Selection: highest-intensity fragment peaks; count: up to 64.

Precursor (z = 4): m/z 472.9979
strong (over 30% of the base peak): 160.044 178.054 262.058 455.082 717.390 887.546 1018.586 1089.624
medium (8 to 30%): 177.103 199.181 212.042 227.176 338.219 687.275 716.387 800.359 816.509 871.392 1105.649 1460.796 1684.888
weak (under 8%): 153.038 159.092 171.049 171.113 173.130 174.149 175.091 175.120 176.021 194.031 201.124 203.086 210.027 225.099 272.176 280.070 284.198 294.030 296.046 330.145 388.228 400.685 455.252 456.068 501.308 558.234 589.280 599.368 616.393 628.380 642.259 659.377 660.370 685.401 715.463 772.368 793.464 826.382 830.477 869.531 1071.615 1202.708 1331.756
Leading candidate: [Carbamidomethyl]-FSHEEIAMATVTALRR
Reliability: fair
Alternatives: FSH[Carbamidomethyl]EEIAMATVTALRR [speculative]
The fragments leave the site open.
Source protein: Fructose-bisphosphate aldolase A (ALDOA, P04075); Protein positions: 244-259; Species: Homo sapiens; Measured neutral mass: 1887.962 Da
Interpreted peaks for the first candidate:
- 175.12: y1
- 177.10: a1
- 400.69: b6++
- 558.23: b4
- 599.37: y5-NH3
- 616.39: y5
- 687.28: b5
- 715.46: y6
- 772.37: a6
- 800.36: b6
- 816.51: y7
- 869.53: y8-H2O
- 871.39: b7
- 887.55: y8
- 1018.59: y9
- 1071.62: y10-H2O
- 1089.62: y10
- 1202.71: y11
- 1331.76: y12
- 1460.80: y13
- 1684.89: y15

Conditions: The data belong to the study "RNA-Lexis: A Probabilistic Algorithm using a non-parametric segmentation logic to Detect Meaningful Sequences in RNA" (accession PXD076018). Organism: Homo sapiens. The digest was prepared with trypsin. Instrument for these spectra: Orbitrap Exploris 480. Fragments with a clear isotope pattern were recalculated as singly charged ions.